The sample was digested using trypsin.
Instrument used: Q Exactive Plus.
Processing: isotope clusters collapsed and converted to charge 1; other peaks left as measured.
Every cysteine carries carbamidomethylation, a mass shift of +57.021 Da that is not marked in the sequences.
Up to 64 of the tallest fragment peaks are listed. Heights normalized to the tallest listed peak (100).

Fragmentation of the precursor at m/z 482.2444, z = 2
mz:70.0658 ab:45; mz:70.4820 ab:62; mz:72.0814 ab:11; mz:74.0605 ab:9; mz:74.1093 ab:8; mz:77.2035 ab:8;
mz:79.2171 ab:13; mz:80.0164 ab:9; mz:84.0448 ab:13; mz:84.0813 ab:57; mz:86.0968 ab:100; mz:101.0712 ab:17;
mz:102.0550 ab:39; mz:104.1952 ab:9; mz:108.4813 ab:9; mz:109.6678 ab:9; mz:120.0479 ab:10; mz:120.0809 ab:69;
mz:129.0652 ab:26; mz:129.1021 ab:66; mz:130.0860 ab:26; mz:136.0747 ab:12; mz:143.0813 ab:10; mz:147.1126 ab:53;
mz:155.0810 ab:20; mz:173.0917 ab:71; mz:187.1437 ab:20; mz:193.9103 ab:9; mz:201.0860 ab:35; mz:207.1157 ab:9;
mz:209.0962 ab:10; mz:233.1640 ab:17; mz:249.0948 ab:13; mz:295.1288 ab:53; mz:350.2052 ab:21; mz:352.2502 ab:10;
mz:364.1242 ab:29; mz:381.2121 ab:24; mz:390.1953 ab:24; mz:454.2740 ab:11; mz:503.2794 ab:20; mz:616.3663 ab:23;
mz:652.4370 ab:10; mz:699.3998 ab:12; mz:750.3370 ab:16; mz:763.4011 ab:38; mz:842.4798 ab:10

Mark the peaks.
84.0448: imm. E-H2O | 84.0813: imm. K-NH3 | 86.0968: imm. L/I | 102.0550: imm. E | 129.1021: y1-H2O | 130.0860: y1-NH3 | 147.1126: y1 | 173.0917: a2 | 201.0860: b2 | 390.1953: y3 | 503.2794: y4 | 616.3663: y5 | 699.3998: y6-CH4SO | 763.4011: y6

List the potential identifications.
AEM(+15.99)LLNEK (confidence 0.99)

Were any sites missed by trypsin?
It has none.

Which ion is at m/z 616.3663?
The peak at m/z 616.3663 belongs to y5, i.e. the last 5 residues (LLNEK), charge 1+.

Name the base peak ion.
The identity of the m/z 86.0968 peak is imm. L/I: the immonium ion of leucine or isoleucine.

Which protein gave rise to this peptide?
Uncharacterized membrane protein YiaA (SAMN05444388_10379, A0A1M5KIB9), residues 31 to 38 (shared; other genes: 1).